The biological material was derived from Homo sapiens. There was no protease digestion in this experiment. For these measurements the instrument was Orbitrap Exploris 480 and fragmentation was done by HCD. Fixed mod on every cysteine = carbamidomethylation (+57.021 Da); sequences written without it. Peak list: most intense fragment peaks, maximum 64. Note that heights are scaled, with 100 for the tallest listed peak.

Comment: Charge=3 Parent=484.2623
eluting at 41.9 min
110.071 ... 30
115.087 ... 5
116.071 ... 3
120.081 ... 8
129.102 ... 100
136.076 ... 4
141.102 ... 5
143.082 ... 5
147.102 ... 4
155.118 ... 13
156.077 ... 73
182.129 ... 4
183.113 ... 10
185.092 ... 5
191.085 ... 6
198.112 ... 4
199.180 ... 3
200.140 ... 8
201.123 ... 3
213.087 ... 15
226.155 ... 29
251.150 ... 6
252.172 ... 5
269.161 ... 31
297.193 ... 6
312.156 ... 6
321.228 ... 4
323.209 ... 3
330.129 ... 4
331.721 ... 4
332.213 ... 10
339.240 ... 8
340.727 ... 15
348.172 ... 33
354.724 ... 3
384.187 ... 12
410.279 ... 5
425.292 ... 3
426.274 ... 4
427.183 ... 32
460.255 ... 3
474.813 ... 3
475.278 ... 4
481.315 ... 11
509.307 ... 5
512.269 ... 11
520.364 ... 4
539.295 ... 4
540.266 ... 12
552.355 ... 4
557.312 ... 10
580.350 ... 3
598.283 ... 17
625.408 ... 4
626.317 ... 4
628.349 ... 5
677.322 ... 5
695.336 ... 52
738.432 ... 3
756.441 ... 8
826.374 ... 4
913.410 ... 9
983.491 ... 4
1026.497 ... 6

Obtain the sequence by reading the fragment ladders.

Taking the precursor at m/z 484.2623 with its charge of 3+, we get a neutral mass of 1449.765 Da.

The y-ion series, read from the C-terminus, with a start of 19.018 (water plus a proton):
y1 156.077: +137.059 = H
y2 269.161: +113.084 = L/I
y3 384.187: +115.026 = D
y5 598.283: +214.096 = possibly D + V (order not shown)
y6 695.336: +97.053 = P
y7 826.374: +131.038 = M
y8 913.410: +87.036 = S
y9 1026.497: +113.087 = L/I
From the last y ion to the whole peptide (MH+): 424.28 = residues left unassigned

b ladder, starting at 1.007 for a proton, read from the N-terminus:
b2 200.140: +199.133 = possibly A + K (order not shown)
b3 297.193: +97.053 = P
b4 425.292: +128.099 = K
b6 625.408: +200.116 = possibly L/I + S, or T + V (order not shown)
b7 756.441: +131.033 = M

Combined: (199.133 Da)PKLSMP(214.096 Da)DLH. These steps give only the mass of each gap. Mass does not tell L from I, so L stands for either.

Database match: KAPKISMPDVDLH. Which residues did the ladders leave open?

199.133 = KA (calculated 199.132)
214.096 = DV (calculated 214.095)
The whole peptide comes to 1449.765 Da, against 1449.765 measured.

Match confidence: confident, 99%
Identified fragments: 156.077 is y1, 269.161 is y2, 384.187 is y3, 598.283 is y5, 695.336 is y6, 348.172 is y6^2+, 826.374 is y7, 913.410 is y8, 1026.497 is y9, 626.317 is y11^2+, 200.140 is b2, 297.193 is b3, 425.292 is b4, 625.408 is b6, 756.441 is b7, 251.150 is y2-H2O, 677.322 is y6-H2O, 182.129 is b2-H2O, 183.113 is b2-NH3, 520.364 is b5-H2O, 738.432 is b7-H2O, 185.092 is internal-PD-CO, 201.123 is internal-IS, 213.087 is internal-PD, 226.155 is internal-PK, 312.156 is internal-PDV, 330.129 is internal-DVD, 339.240 is internal-PKI, 410.279 is internal-APKI, 426.274 is internal-PKIS, 427.183 is internal-PDVD, 540.266 is internal-PDVDL, 557.312 is internal-PKISM, 110.071 is imm. H